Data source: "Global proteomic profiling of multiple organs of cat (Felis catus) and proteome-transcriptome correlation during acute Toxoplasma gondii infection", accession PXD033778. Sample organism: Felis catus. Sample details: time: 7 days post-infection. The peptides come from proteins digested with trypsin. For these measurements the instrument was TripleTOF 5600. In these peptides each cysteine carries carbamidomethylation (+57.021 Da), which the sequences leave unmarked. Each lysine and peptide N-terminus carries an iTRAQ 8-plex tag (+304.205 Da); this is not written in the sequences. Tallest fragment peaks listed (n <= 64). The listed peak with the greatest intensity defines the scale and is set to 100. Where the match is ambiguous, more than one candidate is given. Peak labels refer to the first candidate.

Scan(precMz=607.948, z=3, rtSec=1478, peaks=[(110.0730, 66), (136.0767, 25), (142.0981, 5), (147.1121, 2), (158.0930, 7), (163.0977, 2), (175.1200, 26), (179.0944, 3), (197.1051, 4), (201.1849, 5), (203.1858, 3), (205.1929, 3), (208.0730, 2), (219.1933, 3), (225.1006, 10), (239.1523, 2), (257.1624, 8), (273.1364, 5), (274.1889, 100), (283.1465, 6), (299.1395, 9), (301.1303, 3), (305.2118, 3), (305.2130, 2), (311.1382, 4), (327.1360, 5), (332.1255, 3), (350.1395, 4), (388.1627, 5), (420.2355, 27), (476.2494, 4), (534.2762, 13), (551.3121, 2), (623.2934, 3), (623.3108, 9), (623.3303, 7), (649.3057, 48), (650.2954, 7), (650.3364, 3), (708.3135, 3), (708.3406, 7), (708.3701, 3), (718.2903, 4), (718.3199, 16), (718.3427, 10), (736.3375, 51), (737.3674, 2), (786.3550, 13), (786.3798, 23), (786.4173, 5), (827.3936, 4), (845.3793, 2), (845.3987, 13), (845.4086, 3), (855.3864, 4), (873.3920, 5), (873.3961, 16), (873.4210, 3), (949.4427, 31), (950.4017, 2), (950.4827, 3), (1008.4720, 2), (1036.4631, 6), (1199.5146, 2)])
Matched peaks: y2 = 274.1889, H immonium = 110.0730, b4 = 736.3375, b3 = 649.3057, y7 = 949.4427, b1 = 420.2355, y1 = 175.1200, Y immonium = 136.0767, y6 = 786.3798, b4-H2O = 718.3199, b5 = 873.3961, a5 = 845.3987, b2 = 534.2762, y5 = 623.3108, y2-NH3 = 257.1624, a4 = 708.3406, y1-NH3 = 158.0930, b6 = 1036.4631, int. SHY = 388.1627, b5-H2O = 855.3864, int. YF = 311.1382, y4 = 476.2494, int. HY = 301.1303, b9-H2O(2+) = 708.3135, cleaved tag = 305.2118, b7 = 1199.5146
Likeliest peptide: DNDSHYYFSDVR (prob. 99%)
Bonds covered: 10 of 11
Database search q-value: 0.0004
Species: Felis catus